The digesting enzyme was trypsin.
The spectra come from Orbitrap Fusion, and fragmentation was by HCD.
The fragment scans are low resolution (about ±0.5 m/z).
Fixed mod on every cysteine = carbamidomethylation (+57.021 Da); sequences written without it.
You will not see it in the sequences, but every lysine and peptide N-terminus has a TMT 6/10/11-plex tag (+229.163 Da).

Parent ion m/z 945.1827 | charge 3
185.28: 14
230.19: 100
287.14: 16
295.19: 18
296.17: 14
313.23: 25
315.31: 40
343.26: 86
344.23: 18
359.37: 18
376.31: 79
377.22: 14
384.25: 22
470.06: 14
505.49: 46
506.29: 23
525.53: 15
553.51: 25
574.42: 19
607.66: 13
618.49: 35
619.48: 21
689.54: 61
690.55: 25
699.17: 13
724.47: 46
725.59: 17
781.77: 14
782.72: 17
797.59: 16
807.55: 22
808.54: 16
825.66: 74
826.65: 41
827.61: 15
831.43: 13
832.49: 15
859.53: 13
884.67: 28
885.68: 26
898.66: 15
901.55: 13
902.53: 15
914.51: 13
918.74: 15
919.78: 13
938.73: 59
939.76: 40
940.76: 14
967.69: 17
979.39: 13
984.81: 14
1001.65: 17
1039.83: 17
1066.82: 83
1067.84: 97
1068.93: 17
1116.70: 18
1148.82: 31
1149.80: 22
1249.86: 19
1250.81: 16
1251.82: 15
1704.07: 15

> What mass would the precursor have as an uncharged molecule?
Neutral mass: 2832.526 Da; formula: (m/z − 1.00728) × 3.

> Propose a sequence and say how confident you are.
LPIGNTIQPSQAATFM[+15.9949]NDAIEK - 90%

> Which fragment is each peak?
[(376.31, "y1"), (505.49, "y2"), (618.49, "y3"), (689.54, "y4"), (918.74, "y6"), (884.67, "y14^2"), (343.26, "b1"), (553.51, "b3"), (724.47, "b5"), (825.66, "b6"), (938.73, "b7"), (470.06, "b7^2"), (1066.82, "b8"), (359.37, "y1-NH3"), (901.55, "y6-NH3"), (807.55, "b6-H2O"), (315.31, "a1"), (525.53, "a3"), (797.59, "a6"), (377.22, "y1 iso1"), (690.55, "y4 iso1"), (826.65, "b6 iso1"), (939.76, "b7 iso1")]

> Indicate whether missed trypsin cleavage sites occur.
No missed sites.

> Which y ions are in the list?
y1, y2, y3, y4, y6 and y14.